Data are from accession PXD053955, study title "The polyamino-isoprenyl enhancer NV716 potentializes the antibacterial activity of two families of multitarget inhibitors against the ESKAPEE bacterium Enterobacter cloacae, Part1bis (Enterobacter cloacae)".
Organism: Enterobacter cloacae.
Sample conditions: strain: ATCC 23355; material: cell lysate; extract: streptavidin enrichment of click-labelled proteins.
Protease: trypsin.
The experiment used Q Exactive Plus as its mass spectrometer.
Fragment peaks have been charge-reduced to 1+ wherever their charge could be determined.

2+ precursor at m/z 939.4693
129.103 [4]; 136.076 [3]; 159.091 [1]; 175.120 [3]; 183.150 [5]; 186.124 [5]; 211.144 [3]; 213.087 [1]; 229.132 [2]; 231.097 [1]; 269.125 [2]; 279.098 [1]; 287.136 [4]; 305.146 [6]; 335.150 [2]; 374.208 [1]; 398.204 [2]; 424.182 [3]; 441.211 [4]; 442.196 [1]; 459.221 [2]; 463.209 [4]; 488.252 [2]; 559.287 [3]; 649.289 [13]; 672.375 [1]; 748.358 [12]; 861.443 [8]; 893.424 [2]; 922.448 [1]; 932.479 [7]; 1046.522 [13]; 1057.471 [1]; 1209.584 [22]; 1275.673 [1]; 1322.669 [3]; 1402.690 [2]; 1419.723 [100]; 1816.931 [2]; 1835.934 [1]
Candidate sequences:
* ETGK(carb)PIYNAIVWQC(cam)R | 90%
Modified residues: carbamylation on K4 and carbamidomethylation on C14
Monoisotopic mass: 1876.9254 Da
Matched intensity: 86%
Protein match: Glycerol kinase (glpK, A0ABD0BJI0)
Taxon: Enterobacter cloacae
Precursor neutral mass: 1876.924 Da
Residues the ladder does not order: E1-T2, G3-K4
Fragment annotation:
129.103 [4] = ?; 136.076 [3] = immonium Y; 159.091 [1] = immonium W; 175.120 [3] = y(1); 183.150 [5] = int PI-CO; 186.124 [5] = ?; 211.144 [3] = int PI; 213.087 [1] = b(2)-H2O; 229.132 [2] = int GK(carb); 231.097 [1] = b(2); 269.125 [2] = ?; 279.098 [1] = ?; 287.136 [4] = ?; 305.146 [6] = ?; 335.150 [2] = y(2); 374.208 [1] = int PIY; 398.204 [2] = ?; 424.182 [3] = ?; 441.211 [4] = b(4)-H2O; 442.196 [1] = b(4)-NH3; 459.221 [2] = b(4); 463.209 [4] = y(3); 488.252 [2] = int PIYN; 559.287 [3] = int PIYNA; 649.289 [13] = y(4); 672.375 [1] = int PIYNAI; 748.358 [12] = y(5); 861.443 [8] = y(6); 893.424 [2] = ?; 922.448 [1] = ?; 932.479 [7] = y(7); 1046.522 [13] = y(8); 1057.471 [1] = ?; 1209.584 [22] = y(9); 1275.673 [1] = ?; 1322.669 [3] = y(10); 1402.690 [2] = y(11)-NH3; 1419.723 [100] = y(11); 1816.931 [2] = ?; 1835.934 [1] = ?